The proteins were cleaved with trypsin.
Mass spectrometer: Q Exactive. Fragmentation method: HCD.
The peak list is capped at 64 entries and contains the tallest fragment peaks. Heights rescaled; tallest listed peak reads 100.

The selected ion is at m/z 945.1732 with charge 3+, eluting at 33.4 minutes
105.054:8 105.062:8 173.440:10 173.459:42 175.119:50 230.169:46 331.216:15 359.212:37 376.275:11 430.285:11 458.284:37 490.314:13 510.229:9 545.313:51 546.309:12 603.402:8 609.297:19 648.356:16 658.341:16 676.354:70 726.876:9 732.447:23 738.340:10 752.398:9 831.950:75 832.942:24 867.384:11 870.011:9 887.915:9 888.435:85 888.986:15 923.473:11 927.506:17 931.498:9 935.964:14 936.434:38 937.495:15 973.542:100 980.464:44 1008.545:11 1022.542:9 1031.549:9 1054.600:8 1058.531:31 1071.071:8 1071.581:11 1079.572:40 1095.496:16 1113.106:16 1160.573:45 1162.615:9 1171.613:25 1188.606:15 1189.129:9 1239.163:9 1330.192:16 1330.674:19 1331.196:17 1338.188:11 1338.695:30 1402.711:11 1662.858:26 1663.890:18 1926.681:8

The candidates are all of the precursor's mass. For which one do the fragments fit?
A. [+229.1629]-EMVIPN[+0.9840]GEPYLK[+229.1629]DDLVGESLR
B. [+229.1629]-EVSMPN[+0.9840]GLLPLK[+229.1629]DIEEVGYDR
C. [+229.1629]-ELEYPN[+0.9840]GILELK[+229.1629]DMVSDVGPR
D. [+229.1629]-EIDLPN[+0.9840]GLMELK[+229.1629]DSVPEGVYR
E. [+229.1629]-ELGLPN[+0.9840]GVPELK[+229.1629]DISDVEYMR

Option B.

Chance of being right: 98%
Assigned peaks: y15(2+) (973.54) | b6 (888.44) | y12(2+) (831.95) | b4 (676.35) | b3 (545.31) | y1 (175.12) | intact tag (230.17) | y8 (980.46) | y17(2+) (1079.57) | b1 (359.21) | b2 (458.28) | b8 (1058.53) | y12 (1662.86) | b9 (1171.61) | y5 (609.30) | a4 (648.36) | b4-H2O (658.34) | b16(2+) (1113.11) | b20(2+) (1330.19) | y9 (1095.50) | a1 (331.22) | y19(2+) (1188.61) | y17-NH3(2+) 13C (1071.58) | a2 (430.29) | y7 (867.38) | y6 (738.34) | b12(2+) (870.01) | y16-NH3(2+) (1022.54) | y4 (510.23) | y10(2+) (726.88) | y17-NH3(2+) (1071.07)